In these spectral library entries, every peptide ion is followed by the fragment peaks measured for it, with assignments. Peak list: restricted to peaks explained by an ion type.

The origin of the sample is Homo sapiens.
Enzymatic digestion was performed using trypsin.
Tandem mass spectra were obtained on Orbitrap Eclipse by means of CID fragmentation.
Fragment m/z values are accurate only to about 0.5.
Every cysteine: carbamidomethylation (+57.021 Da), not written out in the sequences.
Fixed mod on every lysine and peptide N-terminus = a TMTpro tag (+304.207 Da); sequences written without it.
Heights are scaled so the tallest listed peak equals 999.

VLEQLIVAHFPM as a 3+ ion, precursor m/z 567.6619
• 247.1, 66 <y2>
• 387.8, 82 <b4²⁺>
• 394.1, 158 <y3>
• 395.1, 22 <y3 13C>
• 404.3, 32 <b1>
• 407.8, 91 <y7²⁺>
• 444.2, 407 <b5²⁺>
• 489.3, 24 <a2>
• 500.8, 559 <b6²⁺>
• 517.3, 36 <b2>
• 531.1, 116 <y4>
• 550.2, 403 <b7²⁺>
• 602.2, 196 <y5>
• 603.2, 44 <y5 13C>
• 646.4, 39 <b3>
• 654.5, 528 <b9²⁺>
• 701.3, 331 <y6>
• 702.3, 155 <y6 13C>
• 728.1, 999 <b10²⁺>
• 774.4, 172 <b4>
• 775.4, 42 <b4 13C>
• 814.4, 216 <y7>
• 815.4, 71 <y7 13C>
• 887.5, 135 <b5>
• 888.6, 29 <b5 13C>
• 927.5, 33 <y8>
Match confidence: 99%